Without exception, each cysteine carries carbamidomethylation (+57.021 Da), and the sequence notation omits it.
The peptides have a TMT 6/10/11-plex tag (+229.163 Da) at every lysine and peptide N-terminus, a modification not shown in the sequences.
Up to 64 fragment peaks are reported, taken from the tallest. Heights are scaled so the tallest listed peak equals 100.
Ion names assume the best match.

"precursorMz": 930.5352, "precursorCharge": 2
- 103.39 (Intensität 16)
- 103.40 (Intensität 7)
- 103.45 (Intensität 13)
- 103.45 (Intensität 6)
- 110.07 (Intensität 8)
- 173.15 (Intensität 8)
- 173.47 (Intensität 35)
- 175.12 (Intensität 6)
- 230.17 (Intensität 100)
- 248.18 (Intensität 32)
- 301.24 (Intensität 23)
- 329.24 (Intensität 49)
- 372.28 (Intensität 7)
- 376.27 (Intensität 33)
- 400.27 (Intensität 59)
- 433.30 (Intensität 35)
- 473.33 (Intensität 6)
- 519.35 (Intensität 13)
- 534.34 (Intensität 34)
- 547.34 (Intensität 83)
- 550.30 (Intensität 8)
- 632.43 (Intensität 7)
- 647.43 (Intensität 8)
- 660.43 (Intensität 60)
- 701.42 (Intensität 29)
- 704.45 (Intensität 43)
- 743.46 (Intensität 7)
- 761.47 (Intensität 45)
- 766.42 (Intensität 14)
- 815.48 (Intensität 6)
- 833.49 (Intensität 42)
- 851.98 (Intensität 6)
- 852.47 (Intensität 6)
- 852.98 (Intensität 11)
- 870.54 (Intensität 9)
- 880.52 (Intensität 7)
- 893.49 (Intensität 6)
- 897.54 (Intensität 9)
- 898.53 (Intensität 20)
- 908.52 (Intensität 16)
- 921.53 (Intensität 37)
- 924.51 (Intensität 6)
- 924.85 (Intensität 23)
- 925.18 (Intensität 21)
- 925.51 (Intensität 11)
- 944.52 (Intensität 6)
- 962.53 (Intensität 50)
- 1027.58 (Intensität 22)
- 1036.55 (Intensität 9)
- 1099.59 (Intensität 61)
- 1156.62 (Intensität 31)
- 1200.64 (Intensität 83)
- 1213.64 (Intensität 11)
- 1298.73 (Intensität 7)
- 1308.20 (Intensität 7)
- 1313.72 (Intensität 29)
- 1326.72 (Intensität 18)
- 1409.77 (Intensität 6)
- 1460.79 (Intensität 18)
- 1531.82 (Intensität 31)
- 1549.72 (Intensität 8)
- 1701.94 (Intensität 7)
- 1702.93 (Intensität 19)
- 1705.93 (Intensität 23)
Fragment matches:
  110.07 Imm-H
  230.17 whole tag
  301.24 a1
  329.24 b1
  372.28 a2
  376.27 y1
  400.27 b2
  433.30 y2
  519.35 a3
  534.34 y3
  547.34 b3
  550.30 y8(2+)
  632.43 a4
  647.43 y4
  660.43 b4
  704.45 y5
  743.46 b5-H2O
  761.47 b5
  766.42 y12(2+)
  815.48 y6-H2O
  833.49 y6
  870.54 a6
  880.52 b6-H2O
  898.53 b6
  921.53 prec-H2O(2+)
  944.52 y7-H2O
  962.53 y7
  1027.58 b7
  1099.59 y8
  1156.62 b8
  1200.64 y9
  1213.64 b9
  1298.73 a10
  1313.72 y10
  1326.72 b10
  1409.77 b11-H2O
  1460.79 y11
  1531.82 y12
Suggested sequence: VAFITHEEGLTGK
Probability: 99%
Chemical formula: C79[13C]8H140N18[15N]2O24; Explained intensity: 77%; Bonds covered: 12 of 12; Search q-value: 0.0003; Source protein: phenylalanine--tRNA ligase (CTHT_0024970, G0S5P2); Position in protein: 517-529; Residues the ladder does not order: none

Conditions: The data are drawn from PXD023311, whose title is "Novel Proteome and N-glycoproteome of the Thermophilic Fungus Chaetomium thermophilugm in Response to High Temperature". Sample source (organism): Thermochaetoides thermophila. Experimental condition: strain: CGMCC 3.17990; material: mycelium; medium: CCM medium; time: 3 days growth; temperature: 30, 50 and 55 °C mixed in one TMT set; fraction: 4. Proteolysis: trypsin. Instrument: Q Exactive Plus, HCD.